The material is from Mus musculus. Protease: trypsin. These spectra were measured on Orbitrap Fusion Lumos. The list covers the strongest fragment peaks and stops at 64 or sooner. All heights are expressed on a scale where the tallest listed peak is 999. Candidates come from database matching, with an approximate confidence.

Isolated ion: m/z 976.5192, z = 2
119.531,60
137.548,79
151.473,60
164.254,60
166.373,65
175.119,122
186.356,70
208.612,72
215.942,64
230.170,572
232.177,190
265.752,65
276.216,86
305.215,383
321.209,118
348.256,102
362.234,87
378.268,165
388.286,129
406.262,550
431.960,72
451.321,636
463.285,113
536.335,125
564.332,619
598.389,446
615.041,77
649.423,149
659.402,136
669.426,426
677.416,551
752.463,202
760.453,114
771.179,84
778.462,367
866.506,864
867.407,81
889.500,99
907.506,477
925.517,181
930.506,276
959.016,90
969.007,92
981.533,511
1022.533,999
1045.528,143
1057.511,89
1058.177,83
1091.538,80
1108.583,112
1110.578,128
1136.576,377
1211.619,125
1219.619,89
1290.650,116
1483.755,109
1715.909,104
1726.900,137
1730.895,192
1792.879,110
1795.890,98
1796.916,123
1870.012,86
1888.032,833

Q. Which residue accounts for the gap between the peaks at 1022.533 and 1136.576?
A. Taking the difference yields 114.043, in agreement with asparagine (N), residue mass 114.043.

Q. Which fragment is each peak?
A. 451.321 (y1 +K(+304.21)), 598.389 (y2 +F), 669.426 (y3 +A), 930.506 (y5 +NM(+15.99)), 1045.528 (y6 +N(+0.98)), 406.262 (b1 +(+304.21)-T), 463.285 (b2 +G), 564.332 (b3 +T), 677.416 (b4 +L), 778.462 (b5 +T), 907.506 (b6 +E), 1022.533 (b7 +N(+0.98)), 1136.576 (b8 +N), 752.463 (y4-CH4SO), 866.506 (y5-CH4SO), 981.533 (y6-CH4SO), 1110.578 (y7-CH4SO), 1211.619 (y8-CH4SO), 659.402 (b4-H2O), 760.453 (b5-H2O), 889.500 (b6-H2O), 1219.619 (b9-CH4SO), 1290.650 (b10-CH4SO), 378.268 (a1), 536.335 (a3), 649.423 (a4), 1108.583 (a8), 305.215 (cleaved tag)

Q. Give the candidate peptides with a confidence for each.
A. (+304.21)-TGTLTEN(+0.98)NM(+15.99)AFK(+304.21)
Posterior probability: 99%

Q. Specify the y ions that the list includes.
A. y1, y2, y3, y5 and y6.

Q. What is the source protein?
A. Phospholipid-transporting ATPase IH (Atp11a, P98197), residues 416 to 427; number of other genes with the same peptide: 1.

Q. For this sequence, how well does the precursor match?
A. The deviation from the calculated m/z of 976.5182 is +1.1 ppm.

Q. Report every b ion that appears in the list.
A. b1, b2, b3, b4, b5, b6, b7 and b8.